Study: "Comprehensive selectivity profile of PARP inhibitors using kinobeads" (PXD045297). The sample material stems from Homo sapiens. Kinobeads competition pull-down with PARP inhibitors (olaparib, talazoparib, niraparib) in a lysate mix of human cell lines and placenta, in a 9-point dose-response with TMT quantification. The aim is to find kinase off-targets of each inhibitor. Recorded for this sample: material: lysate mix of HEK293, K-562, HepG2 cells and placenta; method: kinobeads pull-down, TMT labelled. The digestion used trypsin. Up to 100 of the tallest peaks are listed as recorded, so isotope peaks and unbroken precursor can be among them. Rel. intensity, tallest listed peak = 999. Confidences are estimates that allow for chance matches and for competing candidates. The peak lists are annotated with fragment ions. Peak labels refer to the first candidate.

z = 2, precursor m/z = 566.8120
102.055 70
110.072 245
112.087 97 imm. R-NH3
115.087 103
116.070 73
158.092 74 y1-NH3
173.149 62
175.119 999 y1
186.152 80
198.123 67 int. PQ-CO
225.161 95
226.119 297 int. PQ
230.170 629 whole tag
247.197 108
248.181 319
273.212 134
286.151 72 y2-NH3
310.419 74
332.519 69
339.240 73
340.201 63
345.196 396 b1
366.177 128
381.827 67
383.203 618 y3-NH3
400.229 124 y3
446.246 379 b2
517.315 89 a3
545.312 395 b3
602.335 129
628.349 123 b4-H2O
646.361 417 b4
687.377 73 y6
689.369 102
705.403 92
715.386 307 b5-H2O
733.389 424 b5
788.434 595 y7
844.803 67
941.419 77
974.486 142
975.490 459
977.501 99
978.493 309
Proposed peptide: [TMT6plex]-DTVTSPQR 0.99
PTMs: a TMT 6/10/11-plex tag on the N-terminus | Calculated mass: 1131.6087 Da | Cleavages seen: 6 of 7 | Species: Homo sapiens